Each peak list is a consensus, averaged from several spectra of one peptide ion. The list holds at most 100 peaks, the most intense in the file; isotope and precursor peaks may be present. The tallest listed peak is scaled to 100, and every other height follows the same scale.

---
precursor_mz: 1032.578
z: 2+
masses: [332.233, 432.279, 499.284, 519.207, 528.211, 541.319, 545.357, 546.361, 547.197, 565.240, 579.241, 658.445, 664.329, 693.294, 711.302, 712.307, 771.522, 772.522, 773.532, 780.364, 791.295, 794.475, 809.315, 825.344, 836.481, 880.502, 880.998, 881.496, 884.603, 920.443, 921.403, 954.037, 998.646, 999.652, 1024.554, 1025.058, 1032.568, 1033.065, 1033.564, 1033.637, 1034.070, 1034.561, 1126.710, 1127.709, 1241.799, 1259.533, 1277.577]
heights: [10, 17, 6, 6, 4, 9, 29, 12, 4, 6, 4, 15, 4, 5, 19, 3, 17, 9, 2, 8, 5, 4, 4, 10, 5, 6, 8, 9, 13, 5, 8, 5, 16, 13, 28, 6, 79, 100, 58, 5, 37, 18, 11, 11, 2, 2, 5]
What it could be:
#1 SAFSGNFNLQNLLILTAIK (firm)
Modified residues: none; Formula: C95H154N24O27; Monoisotopic mass: 2063.1415 Da; Explained intensity: 74%; Backbone bonds with an ion: 10 of 18; Order not fixed by the main ion series: S1-S4, G5-F7, T16-K19
Marked peaks: 432.279 -> y_4; 545.357 -> y_5; 658.445 -> y_6; 771.522 -> y_7; 884.603 -> y_8; 998.646 -> y_9; 1126.710 -> y_10; 836.481 -> y_15 2+; 711.302 -> b_7; 825.344 -> b_8; 547.197 -> b_6-NH3; 693.294 -> b_7-H2O; 921.403 -> b_9-NH3; 1032.568 -> prec 2+; 546.361 -> y_5 isotope; 712.307 -> b_7 isotope; 772.522 -> y_7 isotope; 773.532 -> y_7 2nd isotope; 999.652 -> y_9 isotope; 1033.065 -> prec 2+ isotope; 1033.564 -> prec 2+ 2nd isotope; 1034.070 -> prec 2+ 3rd isotope; 1127.709 -> y_10 isotope

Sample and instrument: The specimen is from Zea mays. Which fragmentation method? CID.